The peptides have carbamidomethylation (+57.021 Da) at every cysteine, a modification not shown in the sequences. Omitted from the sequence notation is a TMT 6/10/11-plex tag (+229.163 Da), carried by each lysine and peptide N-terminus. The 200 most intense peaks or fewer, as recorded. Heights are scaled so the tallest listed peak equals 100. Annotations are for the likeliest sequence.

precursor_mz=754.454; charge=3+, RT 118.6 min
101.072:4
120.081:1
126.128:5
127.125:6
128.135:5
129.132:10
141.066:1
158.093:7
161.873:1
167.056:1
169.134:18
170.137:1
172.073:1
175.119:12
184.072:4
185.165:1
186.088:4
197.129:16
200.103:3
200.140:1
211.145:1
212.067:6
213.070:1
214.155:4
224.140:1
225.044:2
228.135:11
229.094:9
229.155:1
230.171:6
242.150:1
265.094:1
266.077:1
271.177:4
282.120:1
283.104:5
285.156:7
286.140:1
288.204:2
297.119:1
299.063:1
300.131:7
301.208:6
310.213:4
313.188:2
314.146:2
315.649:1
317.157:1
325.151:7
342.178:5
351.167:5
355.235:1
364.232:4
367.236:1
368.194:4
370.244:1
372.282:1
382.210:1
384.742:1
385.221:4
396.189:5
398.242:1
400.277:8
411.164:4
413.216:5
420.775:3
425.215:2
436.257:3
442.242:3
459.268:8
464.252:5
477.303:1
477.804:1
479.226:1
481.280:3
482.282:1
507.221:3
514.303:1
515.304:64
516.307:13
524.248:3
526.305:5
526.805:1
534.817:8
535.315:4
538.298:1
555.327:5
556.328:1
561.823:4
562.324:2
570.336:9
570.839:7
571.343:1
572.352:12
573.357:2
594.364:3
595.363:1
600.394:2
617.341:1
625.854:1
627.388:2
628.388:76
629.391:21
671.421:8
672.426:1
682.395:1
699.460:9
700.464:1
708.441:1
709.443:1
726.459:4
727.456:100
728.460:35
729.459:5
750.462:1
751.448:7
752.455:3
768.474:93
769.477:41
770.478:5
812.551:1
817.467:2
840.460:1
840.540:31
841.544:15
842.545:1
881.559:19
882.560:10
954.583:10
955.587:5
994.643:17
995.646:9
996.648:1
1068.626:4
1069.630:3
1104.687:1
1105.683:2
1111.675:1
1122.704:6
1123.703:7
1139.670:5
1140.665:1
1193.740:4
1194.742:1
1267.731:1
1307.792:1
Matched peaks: 727.456 b5 | 768.474 y7 | 628.388 b4 | 515.304 b3 | 769.477 y7 iso1 | 728.460 b5 iso1 | 840.540 b6 | 629.391 b4 iso1 | 881.559 y8 | 169.134 int. PV-CO | 994.643 y9 | 197.129 int. PV | 841.544 b6 iso1 | 516.307 b3 iso1 | 572.352 y5 | 175.119 y1 | 228.135 int. LN | 954.583 b7 | 129.132 reporter | 882.560 y8 iso1 | 995.646 y9 iso1 | 229.094 int. NN | 699.460 a5 | 459.268 y4 | 671.421 y6 | 400.277 b2 | 158.093 y1-NH3 | 285.156 int. LGN | 751.448 y7-NH3 | 300.131 int. NNA | 1123.703 y10 iso1 | 301.208 b1 | 1122.704 y10 | 127.125 reporter | 230.171 whole tag | 955.587 b7 iso1 | 770.478 y7 iso2 | 413.216 int. LNNA | 555.327 y5-NH3 | 1139.670 b9 | 729.459 b5 iso2 | 126.128 reporter | 128.135 reporter | 342.178 int. LNN | 1068.626 b8 | 310.213 int. IPV | 385.221 y3-NH3 | 214.155 int. QL-CO | 1193.740 y11 | 186.088 int. NA | 101.072 imm. Q | 271.177 y2-NH3 | 200.103 int. AQ | 481.280 int. PVLGN | 752.455 y7-NH3 iso1 | 594.364 int. PVLGNL | 442.242 y4-NH3 | 1069.630 b8 iso1 | 600.394 a4 | 314.146 int. NAQ | 288.204 y2 | 1105.683 y10-NH3 | 573.357 y5 iso1 | 313.188 int. AQL | 1194.742 y11 iso1 | 372.282 a2 | 200.140 int. LN-CO | 700.464 a5 iso1 | 672.426 y6 iso1 | 170.137 int. PV-CO iso1 | 367.236 int. PVLG | 1267.731 b10 | 355.235 int. QLI | 996.648 y9 iso2 | 1307.792 y12 | 709.443 b5-H2O | 842.545 b6 iso2 | 384.742 y7++ | 1140.665 b9 iso1 | 398.242 int. LGNL | 1111.675 a9 | 556.328 y5-NH3 iso1 | 211.145 int. IP | 242.150 int. QL | 482.282 int. PVLGN iso1 | 595.363 int. PVLGNL iso1 | 172.073 int. GN | 812.551 a6
Proposed peptides:
#1 AVDLVLNNAQLIPVLGNLR (99%)
Mods: only the fixed ones; Theoretical neutral mass: 2260.3470 Da; Matched intensity: 86%; Cleavages seen: 17 of 18; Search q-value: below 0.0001; Order not shown by the fragments: G16-N17

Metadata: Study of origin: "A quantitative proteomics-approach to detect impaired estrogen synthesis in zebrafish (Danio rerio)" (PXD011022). The biological source of the sample is Danio rerio. Sample details: material: testis; time: 21 days exposure. The digest was prepared with trypsin. The peptides were measured on Q Exactive.